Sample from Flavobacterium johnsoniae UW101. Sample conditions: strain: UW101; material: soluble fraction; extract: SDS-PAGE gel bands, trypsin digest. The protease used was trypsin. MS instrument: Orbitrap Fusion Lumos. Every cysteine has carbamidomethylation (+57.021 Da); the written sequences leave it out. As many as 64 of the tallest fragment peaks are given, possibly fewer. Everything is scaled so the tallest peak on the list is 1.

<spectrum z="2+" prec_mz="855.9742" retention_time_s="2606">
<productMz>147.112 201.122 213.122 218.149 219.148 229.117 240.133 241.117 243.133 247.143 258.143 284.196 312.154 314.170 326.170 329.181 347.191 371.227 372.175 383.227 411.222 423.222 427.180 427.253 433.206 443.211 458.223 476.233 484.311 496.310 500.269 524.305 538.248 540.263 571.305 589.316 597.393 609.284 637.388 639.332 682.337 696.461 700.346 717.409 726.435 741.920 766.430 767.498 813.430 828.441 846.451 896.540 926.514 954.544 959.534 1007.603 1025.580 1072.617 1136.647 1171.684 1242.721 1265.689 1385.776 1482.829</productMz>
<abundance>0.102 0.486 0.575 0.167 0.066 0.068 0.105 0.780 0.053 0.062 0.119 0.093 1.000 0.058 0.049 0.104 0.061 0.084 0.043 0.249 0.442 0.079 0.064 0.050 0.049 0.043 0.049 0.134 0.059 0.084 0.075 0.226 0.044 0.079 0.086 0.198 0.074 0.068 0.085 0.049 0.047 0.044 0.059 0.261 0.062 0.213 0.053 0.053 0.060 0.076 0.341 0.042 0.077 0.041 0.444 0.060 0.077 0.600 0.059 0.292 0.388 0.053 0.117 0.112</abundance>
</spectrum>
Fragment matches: y1 +K 147.11, y2 +A 218.15, y3 +E 347.19, y4 +E 476.23, y5 +L 589.32, y6 +K 717.41, y7 +E 846.45, y8 +I 959.53, y9 +L 1072.62, y10 +V 1171.68, y11 +A 1242.72, y12 +E(me) 1385.78, y13 +P 1482.83, y13^2 741.92, b2 +DI 229.12, b3 +P 326.17, b5 +E(me)A 540.26, b6 +V 639.33, y3-H2O 329.18, y4-H2O 458.22, y5-H2O 571.31, y7-H2O 828.44, a2 201.12, internal PE(me)-CO 213.12, internal EK-H2O 240.13, internal PE(me) 241.12, internal IE 243.13, internal EK 258.14, internal AVL 284.20, internal PE(me)A 312.15, internal E(me)AV 314.17, internal IEK 371.23, internal LEE 372.18, internal PE(me)AV 411.22, internal E(me)AVL 427.25, internal LEEA 443.21, internal LIEK 484.31, internal EKLE 500.27, internal PE(me)AVL 524.31, internal PE(me)AVLI 637.39
Possible peptides:
1. DIPE(me)AVLIEKLEEAK	0.90
Mods: methylation on E4
Protein match: Hemerythrin HHE cation binding domain protein (Fjoh_4057, A5FCK3)
Observed mass: 1709.934 Da
Stretches of unproven order: D1-I2